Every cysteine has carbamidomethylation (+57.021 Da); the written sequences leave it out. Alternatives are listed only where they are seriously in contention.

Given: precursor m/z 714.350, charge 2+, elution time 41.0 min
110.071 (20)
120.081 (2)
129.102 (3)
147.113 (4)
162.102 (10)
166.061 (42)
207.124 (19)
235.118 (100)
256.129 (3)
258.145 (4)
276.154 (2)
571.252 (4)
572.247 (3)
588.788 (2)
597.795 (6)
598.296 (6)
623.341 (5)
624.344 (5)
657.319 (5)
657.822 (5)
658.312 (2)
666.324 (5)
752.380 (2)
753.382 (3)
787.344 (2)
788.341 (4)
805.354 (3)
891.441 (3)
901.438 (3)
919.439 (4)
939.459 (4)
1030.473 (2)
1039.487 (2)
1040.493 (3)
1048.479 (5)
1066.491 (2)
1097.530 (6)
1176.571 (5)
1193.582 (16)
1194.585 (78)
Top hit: PHPGTWESFLEK
Match confidence: 90%
Alternatives: none close
Mods: none
Monoisotopic mass: 1426.6881 Da
Matched intensity: 47%
Cleavages seen: 5 of 11
Protein match: Sulfotransferase 1A2 (SULT1A2, P50226)
Taxon: Homo sapiens
Residues the ladder does not order: P1-H2, P3-W6, S8-L10
Matched peaks:
y1 147.113
y2 276.154
y5 623.341
y6 752.380
y10 1193.582
b2 235.118
b7 805.354
y1-H2O 129.102
y2-H2O 258.145
b6-H2O 658.312
b7-H2O 787.344
a2 207.124
internal PGT 256.129
internal PGTWE 571.252
imm. H 110.071
imm. F 120.081

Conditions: Sample: Homo sapiens. Which fragmentation method? HCD.